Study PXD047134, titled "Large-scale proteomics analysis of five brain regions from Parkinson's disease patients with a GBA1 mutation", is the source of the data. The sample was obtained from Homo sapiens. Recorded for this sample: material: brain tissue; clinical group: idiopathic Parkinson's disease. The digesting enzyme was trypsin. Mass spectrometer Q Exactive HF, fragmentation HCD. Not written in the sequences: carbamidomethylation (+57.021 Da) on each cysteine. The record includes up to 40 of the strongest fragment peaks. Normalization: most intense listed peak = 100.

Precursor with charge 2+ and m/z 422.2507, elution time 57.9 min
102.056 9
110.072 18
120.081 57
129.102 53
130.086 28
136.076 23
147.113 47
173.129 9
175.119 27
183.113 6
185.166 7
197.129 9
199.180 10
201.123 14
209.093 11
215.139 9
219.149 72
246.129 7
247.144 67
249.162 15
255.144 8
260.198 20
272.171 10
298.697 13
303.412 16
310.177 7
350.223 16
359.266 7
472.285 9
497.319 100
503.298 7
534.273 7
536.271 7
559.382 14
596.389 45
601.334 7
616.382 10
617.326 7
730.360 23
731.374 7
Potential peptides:
1. KKDDPLK	90%
Modifications: none
Precursor mass error: +0.8 ppm
Matched intensity: 19%
Bond coverage: 3 of 6
Source protein: Sacsin (SACS, Q9NZJ4)
Residues: 180-186
Taxon: Homo sapiens
Assignments: 129.102 y1-H2O, 147.113 y1, 130.086 y1-NH3, 260.198 y2, 472.285 y4